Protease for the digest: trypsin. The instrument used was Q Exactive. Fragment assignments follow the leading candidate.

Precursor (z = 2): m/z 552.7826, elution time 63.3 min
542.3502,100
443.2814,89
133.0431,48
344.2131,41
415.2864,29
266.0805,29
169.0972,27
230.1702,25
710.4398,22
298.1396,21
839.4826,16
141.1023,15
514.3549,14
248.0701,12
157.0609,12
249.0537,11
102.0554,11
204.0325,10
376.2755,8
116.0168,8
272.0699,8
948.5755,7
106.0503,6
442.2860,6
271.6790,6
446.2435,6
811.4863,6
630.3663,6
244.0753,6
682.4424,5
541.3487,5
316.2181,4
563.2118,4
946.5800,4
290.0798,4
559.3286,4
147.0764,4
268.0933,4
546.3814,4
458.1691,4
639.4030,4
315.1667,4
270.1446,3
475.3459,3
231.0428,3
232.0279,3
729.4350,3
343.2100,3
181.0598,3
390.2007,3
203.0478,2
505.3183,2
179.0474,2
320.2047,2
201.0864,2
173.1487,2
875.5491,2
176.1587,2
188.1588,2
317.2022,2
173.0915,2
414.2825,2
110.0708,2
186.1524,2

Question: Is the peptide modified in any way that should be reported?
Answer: Yes; a TMT 6/10/11-plex tag on the N-terminus and carbamidomethylation on C7.

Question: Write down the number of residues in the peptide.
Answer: The peptide is 8 residues long.

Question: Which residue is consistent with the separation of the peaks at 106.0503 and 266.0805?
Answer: The step is 160.0302; cysteine (C) with carbamidomethylation has residue mass 160.0306 and matches it.

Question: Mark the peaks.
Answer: 106.0503 -> y1, 266.0805 -> y2, 563.2118 -> y5, 344.2131 -> b1, 443.2814 -> b2, 542.3502 -> b3, 639.4030 -> b4, 710.4398 -> b5, 839.4826 -> b6, 248.0701 -> y2-H2O, 316.2181 -> a1, 415.2864 -> a2, 514.3549 -> a3, 682.4424 -> a5, 811.4863 -> a6, 141.1023 -> int. PA-CO, 169.0972 -> int. PA, 173.0915 -> int. AE-CO, 201.0864 -> int. AE, 272.0699 -> int. EC[Carbamidomethyl]-H2O, 290.0798 -> int. EC[Carbamidomethyl], 298.1396 -> int. PAE, 458.1691 -> int. PAEC[Carbamidomethyl], 102.0554 -> imm(E), 133.0431 -> imm(C(cam)), 230.1702 -> tag ion

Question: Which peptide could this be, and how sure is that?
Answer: [TMT6plex]-NVVPAEC[Carbamidomethyl]S (prob. 0.99)

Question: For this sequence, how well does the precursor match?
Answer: The computed m/z is 552.7815; the error is therefore +2.0 ppm.

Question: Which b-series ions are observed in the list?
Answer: b1, b2, b3, b4, b5 and b6.

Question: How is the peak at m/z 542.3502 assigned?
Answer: That peak, m/z 542.3502, is b3: the first 3 residues (NVV), charge 1+.

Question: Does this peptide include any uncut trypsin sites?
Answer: There are none.